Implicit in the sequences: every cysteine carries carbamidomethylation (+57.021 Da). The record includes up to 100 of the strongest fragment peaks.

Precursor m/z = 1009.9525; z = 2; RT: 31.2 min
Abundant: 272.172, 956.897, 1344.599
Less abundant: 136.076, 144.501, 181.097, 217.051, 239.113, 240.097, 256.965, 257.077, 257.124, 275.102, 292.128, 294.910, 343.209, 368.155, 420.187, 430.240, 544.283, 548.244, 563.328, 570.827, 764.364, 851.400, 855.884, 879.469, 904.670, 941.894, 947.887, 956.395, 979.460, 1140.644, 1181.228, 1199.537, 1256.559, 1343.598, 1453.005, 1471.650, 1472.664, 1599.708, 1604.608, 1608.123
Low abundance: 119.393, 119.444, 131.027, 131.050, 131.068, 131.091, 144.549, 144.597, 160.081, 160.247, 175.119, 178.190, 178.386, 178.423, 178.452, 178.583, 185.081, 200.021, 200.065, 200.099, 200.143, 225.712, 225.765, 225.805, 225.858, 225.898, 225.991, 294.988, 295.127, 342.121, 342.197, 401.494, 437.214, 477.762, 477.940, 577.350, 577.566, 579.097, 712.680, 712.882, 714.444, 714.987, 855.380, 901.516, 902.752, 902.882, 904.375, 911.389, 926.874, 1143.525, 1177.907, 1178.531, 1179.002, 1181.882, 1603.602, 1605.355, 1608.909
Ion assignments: {"136.076": "imm(Y)", "175.119": "y1+", "272.172": "y2+", "275.102": "b2-NH3+", "292.128": "b2+", "343.209": "y3+", "420.187": "b3+", "430.240": "y4+", "544.283": "y5+", "548.244": "b4+", "764.364": "y7+", "851.400": "y8+", "855.380": "y16-H2O++", "855.884": "y16-NH3++", "979.460": "y9+", "1199.537": "y11+", "1256.559": "y12+", "1343.598": "y13+", "1344.599": "y13+ 13C", "1471.650": "y14+", "1472.664": "y14+ 13C", "1599.708": "y15+"}
Peptide call: YQQQQSGGYQSGYNSAPR, 99%
Modifications: none; Elemental formula: C85H123N27O31; Precursor error: +1.3 ppm; Explained intensity: 34%; Bonds covered: 14 of 17; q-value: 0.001; Source protein: Ps16 protein (A0A0F7SR68); Location: 97-114; Taxon: Phaffia rhodozyma; Neutral mass: 2017.890 Da; Peptide ends: one end was not made by the enzyme

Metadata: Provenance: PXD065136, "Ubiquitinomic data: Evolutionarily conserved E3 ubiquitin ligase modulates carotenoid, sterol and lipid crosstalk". organism=Phaffia rhodozyma. Conditions of this sample: strain: CBS 6938; material: cells; time: 12 h culture; extract: K-ε-GG ubiquitin remnant peptide enrichment. For digestion, trypsin was used. The mass spectrometer used was Q Exactive HF-X, with HCD as the fragmentation method.